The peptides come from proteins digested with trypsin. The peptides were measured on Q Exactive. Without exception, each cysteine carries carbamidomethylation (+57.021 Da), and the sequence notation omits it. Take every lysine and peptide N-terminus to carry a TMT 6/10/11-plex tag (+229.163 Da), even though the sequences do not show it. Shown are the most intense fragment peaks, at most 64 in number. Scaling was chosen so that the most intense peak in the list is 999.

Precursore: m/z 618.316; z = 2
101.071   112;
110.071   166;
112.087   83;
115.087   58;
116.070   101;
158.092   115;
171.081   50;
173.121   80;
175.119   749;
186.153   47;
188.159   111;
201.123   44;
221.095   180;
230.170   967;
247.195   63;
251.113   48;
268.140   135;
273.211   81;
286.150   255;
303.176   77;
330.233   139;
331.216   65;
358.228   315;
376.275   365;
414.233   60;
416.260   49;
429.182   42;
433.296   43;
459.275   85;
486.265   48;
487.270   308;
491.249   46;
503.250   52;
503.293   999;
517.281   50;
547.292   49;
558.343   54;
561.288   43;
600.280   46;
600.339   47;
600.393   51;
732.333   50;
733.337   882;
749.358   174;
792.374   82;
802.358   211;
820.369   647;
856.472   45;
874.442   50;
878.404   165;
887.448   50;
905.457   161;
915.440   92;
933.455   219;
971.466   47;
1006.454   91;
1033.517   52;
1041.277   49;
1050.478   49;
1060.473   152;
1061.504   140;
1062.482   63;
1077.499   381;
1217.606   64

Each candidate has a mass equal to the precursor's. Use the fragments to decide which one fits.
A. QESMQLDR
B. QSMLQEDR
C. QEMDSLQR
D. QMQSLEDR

Answer: C, QEMDSLQR.

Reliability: 99%
Labelled peaks: Q immonium at 101.07, R-NH3 immonium at 112.09, y1-NH3 at 158.09, y1 at 175.12, internal-SL at 201.12, intact tag at 230.17, y2-NH3 at 286.15, y2 at 303.18, a1 at 330.23, b1 at 358.23, y3 at 416.26, a2 at 459.28, y4-NH3 at 486.27, b2 at 487.27, y4 at 503.29, y6-NH3 at 732.33, b4 at 733.34, y6 at 749.36, a5 at 792.37, b5-H2O at 802.36, b5 at 820.37, y7 at 878.40, a6 at 905.46, b6-H2O at 915.44, b6 at 933.46, a7 at 1033.52, b7 at 1061.50